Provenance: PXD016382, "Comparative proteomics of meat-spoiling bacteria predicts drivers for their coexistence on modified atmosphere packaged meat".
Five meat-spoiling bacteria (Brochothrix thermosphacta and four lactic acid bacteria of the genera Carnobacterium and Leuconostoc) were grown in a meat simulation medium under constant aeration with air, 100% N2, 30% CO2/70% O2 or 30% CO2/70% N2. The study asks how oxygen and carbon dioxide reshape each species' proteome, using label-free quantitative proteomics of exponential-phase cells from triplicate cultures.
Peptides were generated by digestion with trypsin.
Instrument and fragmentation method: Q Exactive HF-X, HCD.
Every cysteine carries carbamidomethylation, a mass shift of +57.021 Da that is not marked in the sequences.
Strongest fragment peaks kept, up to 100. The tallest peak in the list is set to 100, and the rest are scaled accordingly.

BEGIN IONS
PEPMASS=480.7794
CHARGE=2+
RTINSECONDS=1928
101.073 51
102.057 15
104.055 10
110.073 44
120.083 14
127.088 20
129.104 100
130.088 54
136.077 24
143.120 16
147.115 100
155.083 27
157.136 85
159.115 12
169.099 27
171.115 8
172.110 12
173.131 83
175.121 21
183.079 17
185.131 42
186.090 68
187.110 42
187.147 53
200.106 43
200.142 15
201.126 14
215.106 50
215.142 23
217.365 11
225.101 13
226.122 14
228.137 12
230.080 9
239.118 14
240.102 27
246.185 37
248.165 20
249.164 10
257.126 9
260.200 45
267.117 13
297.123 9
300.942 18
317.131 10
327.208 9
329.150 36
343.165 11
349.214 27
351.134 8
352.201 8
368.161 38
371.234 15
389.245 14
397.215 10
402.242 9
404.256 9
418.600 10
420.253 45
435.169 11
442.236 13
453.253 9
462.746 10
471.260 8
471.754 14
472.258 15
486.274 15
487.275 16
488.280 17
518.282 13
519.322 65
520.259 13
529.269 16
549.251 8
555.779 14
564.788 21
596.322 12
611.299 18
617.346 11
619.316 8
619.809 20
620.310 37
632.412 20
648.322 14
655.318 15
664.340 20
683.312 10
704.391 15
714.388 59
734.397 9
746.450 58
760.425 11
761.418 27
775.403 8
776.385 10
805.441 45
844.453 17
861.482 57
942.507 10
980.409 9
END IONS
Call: VDNLVATTK
Estimated probability: 99%
Modified residues: none | Chemical formula: C41H73N11O15 | Calculated monoisotopic mass: 959.5288 Da | Intensity explained: 30% | Bond coverage: 8 of 8 | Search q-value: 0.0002 | Precursor neutral mass: 959.544 Da | Order taken from the database: none
Peaks accounted for: 129.10 -> y1-H2O, 130.09 -> y1-NH3, 147.12 -> y1, 187.11 -> a2, 215.11 -> b2, 248.17 -> y2, 327.21 -> int(NLV), 329.15 -> b3, 343.17 -> int(DNL), 349.21 -> y3, 402.24 -> y4-H2O, 420.25 -> y4, 442.24 -> b4, 519.32 -> y5, 632.41 -> y6, 746.45 -> y7, 844.45 -> y8-NH3, 861.48 -> y8